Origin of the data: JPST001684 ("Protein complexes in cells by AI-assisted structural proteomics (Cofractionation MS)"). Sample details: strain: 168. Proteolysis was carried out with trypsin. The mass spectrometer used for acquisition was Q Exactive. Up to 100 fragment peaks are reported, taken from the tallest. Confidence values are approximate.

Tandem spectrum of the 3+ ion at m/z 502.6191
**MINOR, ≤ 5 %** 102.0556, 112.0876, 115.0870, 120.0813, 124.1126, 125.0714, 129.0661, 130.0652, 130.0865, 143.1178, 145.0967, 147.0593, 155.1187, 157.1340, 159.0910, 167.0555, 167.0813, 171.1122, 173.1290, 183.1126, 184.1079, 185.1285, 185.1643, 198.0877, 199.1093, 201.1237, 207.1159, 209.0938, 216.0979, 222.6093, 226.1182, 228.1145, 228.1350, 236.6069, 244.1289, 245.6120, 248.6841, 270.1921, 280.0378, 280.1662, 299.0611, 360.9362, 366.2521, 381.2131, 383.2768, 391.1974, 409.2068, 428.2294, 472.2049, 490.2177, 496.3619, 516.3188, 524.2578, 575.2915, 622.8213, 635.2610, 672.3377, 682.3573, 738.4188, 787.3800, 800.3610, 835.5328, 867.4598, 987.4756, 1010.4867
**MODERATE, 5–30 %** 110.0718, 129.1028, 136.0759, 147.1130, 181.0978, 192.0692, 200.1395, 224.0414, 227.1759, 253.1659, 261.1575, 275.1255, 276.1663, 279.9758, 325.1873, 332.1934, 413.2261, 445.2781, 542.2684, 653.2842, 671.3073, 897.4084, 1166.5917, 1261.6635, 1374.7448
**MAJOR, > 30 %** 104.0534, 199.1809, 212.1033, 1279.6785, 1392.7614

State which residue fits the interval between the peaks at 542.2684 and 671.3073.
That is a gap of 129.0389, so it matches glutamate (E) (residue mass 129.0426).

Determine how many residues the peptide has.
12 residues long.

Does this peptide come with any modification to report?
No, nothing to report.

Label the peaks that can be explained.
1279.68 -> y10+, 1392.76 -> y11+, 199.18 -> a2+, 110.07 -> imm H, 1261.66 -> y10-H2O+, 413.23 -> y3+, 897.41 -> y7+, 1166.59 -> y9+, 1374.74 -> y11-H2O+, 227.18 -> b2+, 276.17 -> y2+, 542.27 -> y4+, 671.31 -> y5+, 496.36 -> b4+, 270.19 -> int IR, 102.06 -> imm E, 207.12 -> y3++, 1010.49 -> y8+, 383.28 -> int IIR, 575.29 -> y9-NH3++, 112.09 -> imm R-NH3, 835.53 -> b7+, 800.36 -> y6+, 248.68 -> b4++, 524.26 -> y4-H2O+

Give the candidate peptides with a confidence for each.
{"LIIRLPEEEHTR": 0.99}

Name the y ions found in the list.
y2, y3, y4, y5, y6, y7, y8, y9, y10 and y11.

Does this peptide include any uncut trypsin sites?
1, C-terminal to R4.

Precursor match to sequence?
By calculation the m/z is 502.6193, which means an error of -0.5 ppm.

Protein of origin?
Uncharacterized protein YpfA (ypfA, P38491), residues 151 to 162.